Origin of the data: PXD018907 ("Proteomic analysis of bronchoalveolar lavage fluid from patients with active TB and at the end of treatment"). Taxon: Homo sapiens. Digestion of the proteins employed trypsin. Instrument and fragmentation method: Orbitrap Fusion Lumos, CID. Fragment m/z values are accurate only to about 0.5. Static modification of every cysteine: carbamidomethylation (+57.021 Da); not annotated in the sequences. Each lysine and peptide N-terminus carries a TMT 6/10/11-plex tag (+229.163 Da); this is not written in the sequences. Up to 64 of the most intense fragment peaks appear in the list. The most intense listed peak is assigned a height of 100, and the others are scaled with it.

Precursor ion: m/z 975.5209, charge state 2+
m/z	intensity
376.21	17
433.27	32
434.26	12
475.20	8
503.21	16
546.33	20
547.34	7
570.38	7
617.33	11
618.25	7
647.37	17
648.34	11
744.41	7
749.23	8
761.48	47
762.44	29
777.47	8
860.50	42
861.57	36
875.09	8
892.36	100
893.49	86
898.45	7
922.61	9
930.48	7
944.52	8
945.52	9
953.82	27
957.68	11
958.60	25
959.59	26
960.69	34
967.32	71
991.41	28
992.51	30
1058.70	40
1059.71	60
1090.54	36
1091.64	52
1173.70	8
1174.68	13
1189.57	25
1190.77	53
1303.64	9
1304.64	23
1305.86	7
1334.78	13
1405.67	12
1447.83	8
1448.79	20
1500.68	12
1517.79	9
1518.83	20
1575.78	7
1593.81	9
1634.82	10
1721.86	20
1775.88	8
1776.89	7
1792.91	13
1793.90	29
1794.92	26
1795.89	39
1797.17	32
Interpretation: SGENCDVVVNTLGK 0.99
Modifications: only the fixed ones; Elemental formula: C76[13C]8H142N20[15N]2O28S; Theoretical neutral mass: 1949.0294 Da; Explained intensity: 45%; Cleavages seen: 11 of 13; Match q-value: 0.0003; Organism: Homo sapiens; Precursor neutral mass: 1949.027 Da; Order not shown by the fragments: S1-E3
Peak identities:
376.21	17	y1
433.27	32	y2
434.26	12	y2 M+1
475.20	8	a3
503.21	16	b3
546.33	20	y3
547.34	7	y3 M+1
570.38	7	unassigned
617.33	11	b4
618.25	7	unassigned
647.37	17	y4
648.34	11	unassigned
744.41	7	y5-NH3
749.23	8	a5
761.48	47	y5
762.44	29	y5 M+1
777.47	8	b5
860.50	42	y6
861.57	36	unassigned
875.09	8	unassigned
892.36	100	b6
893.49	86	unassigned
898.45	7	unassigned
922.61	9	unassigned
930.48	7	unassigned
944.52	8	unassigned
945.52	9	unassigned
953.82	27	unassigned
957.68	11	unassigned
958.60	25	unassigned
959.59	26	y7
960.69	34	unassigned
967.32	71	precursor-NH3^2+
991.41	28	b7
992.51	30	unassigned
1058.70	40	y8
1059.71	60	unassigned
1090.54	36	b8
1091.64	52	unassigned
1173.70	8	y9
1174.68	13	unassigned
1189.57	25	b9
1190.77	53	unassigned
1303.64	9	b10
1304.64	23	unassigned
1305.86	7	unassigned
1334.78	13	unassigned
1405.67	12	unassigned
1447.83	8	y11
1448.79	20	unassigned
1500.68	12	b12-NH3
1517.79	9	b12
1518.83	20	unassigned
1575.78	7	unassigned
1593.81	9	unassigned
1634.82	10	unassigned
1721.86	20	unassigned
1775.88	8	unassigned
1776.89	7	unassigned
1792.91	13	unassigned
1793.90	29	unassigned
1794.92	26	unassigned
1795.89	39	unassigned
1797.17	32	unassigned